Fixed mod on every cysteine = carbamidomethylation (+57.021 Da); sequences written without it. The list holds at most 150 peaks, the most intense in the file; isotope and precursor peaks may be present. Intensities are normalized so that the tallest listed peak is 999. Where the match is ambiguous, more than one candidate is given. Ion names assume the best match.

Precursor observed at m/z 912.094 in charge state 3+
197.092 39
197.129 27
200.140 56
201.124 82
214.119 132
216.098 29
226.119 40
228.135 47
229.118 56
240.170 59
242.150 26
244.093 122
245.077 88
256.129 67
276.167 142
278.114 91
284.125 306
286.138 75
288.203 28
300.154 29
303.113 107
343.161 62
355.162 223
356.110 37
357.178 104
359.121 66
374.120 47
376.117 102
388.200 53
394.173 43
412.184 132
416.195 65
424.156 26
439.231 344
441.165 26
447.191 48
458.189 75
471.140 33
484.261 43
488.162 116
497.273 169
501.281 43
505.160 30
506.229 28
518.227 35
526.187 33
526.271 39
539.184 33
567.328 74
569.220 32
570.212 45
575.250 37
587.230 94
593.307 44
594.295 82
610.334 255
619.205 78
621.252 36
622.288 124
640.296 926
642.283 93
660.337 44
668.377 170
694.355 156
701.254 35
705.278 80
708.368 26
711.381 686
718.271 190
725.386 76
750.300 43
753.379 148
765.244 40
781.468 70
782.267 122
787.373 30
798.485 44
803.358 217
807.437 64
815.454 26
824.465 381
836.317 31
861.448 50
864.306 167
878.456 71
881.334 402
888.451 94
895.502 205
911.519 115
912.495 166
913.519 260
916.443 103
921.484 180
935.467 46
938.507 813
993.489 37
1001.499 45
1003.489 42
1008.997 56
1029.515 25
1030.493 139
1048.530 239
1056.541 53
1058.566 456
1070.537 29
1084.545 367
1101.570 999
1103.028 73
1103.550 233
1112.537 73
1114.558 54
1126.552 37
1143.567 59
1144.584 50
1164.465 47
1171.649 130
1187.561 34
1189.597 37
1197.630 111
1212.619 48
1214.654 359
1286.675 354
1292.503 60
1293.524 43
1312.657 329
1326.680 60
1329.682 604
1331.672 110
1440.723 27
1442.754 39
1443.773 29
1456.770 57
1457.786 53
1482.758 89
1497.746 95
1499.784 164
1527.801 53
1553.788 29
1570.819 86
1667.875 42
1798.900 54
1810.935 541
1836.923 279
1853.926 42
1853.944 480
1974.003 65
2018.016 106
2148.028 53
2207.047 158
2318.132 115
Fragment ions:
mz,ion
276.167,y2+ +TR
439.231,y3+ +Y
610.334,y4+ +K(+43.01)
711.381,y5+ +T
824.465,y6+ +L
938.507,y7+ +N
1101.570,y8+ +Y
1214.654,y9+ +I
1329.682,y10+ +D
1442.754,y11+ +I
1499.784,y12+ +G
1570.819,y13+ +A
1853.944,y16+ +PGE
1008.997,y17++ +Y
2148.028,y18+ +M
214.119,b2+ +VN
343.161,b3+ +E
458.189,b4+ +D
587.230,b5+ +E
718.271,b6+ +M
881.334,b7+ +Y
1164.465,b10+ +PGE
1292.503,b12+ +AG
593.307,y4-NH3+
694.355,y5-NH3+
807.437,y6-NH3+
921.484,y7-NH3+
1084.545,y8-NH3+
1197.630,y9-NH3+
1312.657,y10-NH3+
1482.758,y12-NH3+
1553.788,y13-NH3+
1836.923,y16-NH3+
1187.561,y20-H2O++
197.092,b2-NH3+
441.165,b4-NH3+
569.220,b5-H2O+
570.212,b5-NH3+
701.254,b6-NH3+
864.306,b7-NH3+
200.140,internal-NL-CO
201.124,internal-ID-CO
216.098,internal-NE-CO
228.135,internal-NL
229.118,internal-ID
242.150,internal-AGI
244.093,internal-NE
245.077,internal-ED
278.114,internal-YN
284.125,internal-PGE
286.138,internal-GID
355.162,internal-PGEA
356.110,internal-EDE-H2O
357.178,internal-AGID
359.121,internal-NED
374.120,internal-EDE
376.117,internal-DEM
412.184,internal-PGEAG
424.156,internal-EMY
447.191,internal-YPGE
488.162,internal-NEDE
505.160,internal-EDEM
506.229,internal-DIYN
539.184,internal-DEMY
First choice: VNEDEMYPGEAGIDIYNLTK(+43.01)YTR (highly likely, 90%)
Modified residues: carbamylation on K20
Chemical formula: C119H180N30O42S
Matched intensity: 55%
Bonds covered: 18 of 22
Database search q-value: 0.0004
Precursor neutral mass: 2733.260 Da

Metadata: Species sampled: Enterobacter cloacae. Protein cleavage by trypsin. For these measurements the instrument was Q Exactive Plus. These are deconvoluted peaks, so an ion of higher charge, the precursor included, can appear at its 1+ m/z.